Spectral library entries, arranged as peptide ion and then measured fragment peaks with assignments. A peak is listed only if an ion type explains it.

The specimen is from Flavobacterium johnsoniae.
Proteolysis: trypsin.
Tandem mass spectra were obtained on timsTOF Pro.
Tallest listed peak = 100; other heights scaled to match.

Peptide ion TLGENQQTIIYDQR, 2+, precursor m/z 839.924
272.159 15 b3
303.175 35 y2
401.201 16 b4
418.203 72 y3
581.268 65 y4
582.809 16 y9^2
626.284 50 b6-NH3
639.823 20 y10^2
643.300 36 b6
694.356 76 y5
724.333 15 y12-NH3^2
732.844 15 y12^2
771.368 30 b7
807.428 35 y6
831.420 31 precursor-NH3^2
855.385 11 b8-NH3
908.486 100 y7
968.487 18 b9-NH3
985.484 21 b9
1018.527 17 y8-H2O
1036.542 30 y8
1080.569 10 b10-H2O
1164.600 11 y9
1261.616 11 y10-NH3
1464.693 10 y12
Probability correct: 0.99

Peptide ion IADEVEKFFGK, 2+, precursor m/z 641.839
282.147 3 b3-H2O
300.156 5 b3
427.744 4 y7^2
429.201 4 b4
483.256 7 y8-H2O^2
492.263 4 y8^2
498.267 6 y4
528.263 3 b5
549.772 10 y9^2
576.283 2 y10-H2O^2
585.297 12 y10^2
626.366 15 y5
657.310 5 b6
737.395 4 y6-H2O
755.405 29 y6
854.477 11 y7
932.466 3 b8
1079.549 3 b9
1098.550 18 y9
1169.590 7 y10
1282.668 100 precursor
Probability correct: 0.99

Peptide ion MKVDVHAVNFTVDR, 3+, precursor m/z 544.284
341.195 11 b3-H2O
391.208 11 b7^2
440.734 14 b8^2
497.761 16 b9^2
529.774 37 y9^2
538.610 12 precursor-NH3^3
571.295 9 b10^2
571.799 10 b10^2 isotope
686.351 74 y12^2
751.373 83 y6
850.435 24 y7
921.477 76 y8
1058.534 21 y9
1272.652 37 y11
1630.838 100 precursor
Probability correct: 0.99